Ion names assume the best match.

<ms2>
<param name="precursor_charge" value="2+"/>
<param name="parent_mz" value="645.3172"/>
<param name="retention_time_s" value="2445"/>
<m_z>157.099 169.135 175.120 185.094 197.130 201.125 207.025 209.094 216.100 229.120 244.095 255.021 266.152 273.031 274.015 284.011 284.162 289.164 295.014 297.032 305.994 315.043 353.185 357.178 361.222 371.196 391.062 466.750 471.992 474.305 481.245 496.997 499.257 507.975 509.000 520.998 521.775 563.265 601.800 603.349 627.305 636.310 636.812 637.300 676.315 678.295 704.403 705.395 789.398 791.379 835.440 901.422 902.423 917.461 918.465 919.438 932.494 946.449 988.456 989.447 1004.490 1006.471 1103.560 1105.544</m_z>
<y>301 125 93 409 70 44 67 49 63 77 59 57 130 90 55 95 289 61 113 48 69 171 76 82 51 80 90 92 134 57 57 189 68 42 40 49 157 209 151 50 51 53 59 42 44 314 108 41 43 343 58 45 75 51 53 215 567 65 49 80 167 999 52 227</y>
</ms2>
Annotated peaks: {"y1 +R": 175.12, "y4 +C(+57.02)LN(+0.98)": 563.27, "y5 +D": 678.30, "y6 +L": 791.38, "y7 +Q": 919.44, "y8 +S": 1006.47, "y9 +V": 1105.54, "y10++ +P": 601.80, "b2 +SP": 185.09, "b3 +V": 284.16, "b4 +S": 371.20, "b5 +Q": 499.26, "y7-H2O": 901.42, "y8-H2O": 988.46, "y8-NH3": 989.45, "b3-H2O": 266.15, "b4-H2O": 353.19, "b5-H2O": 481.25, "a2": 157.10, "parent-H2O++": 636.31, "PV-CO internal": 169.14, "PV internal": 197.13, "LD-CO internal": 201.13, "SQ internal": 216.10, "LD internal": 229.12, "QLD internal": 357.18, "parent-H2O++ 13C": 636.81}
Peptide: SPVSQLDC(+57.02)LN(+0.98)R
Reliability: almost certain, 99%
Not ruled out: nothing close
Chemical formula: C52H88N16O20S
Mass error: +9.1 ppm
Stretches of unproven order: C8-N10

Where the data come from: The sample derives from Homo sapiens. The protein sample was treated with trypsin for digestion. Fragmentation method: HCD.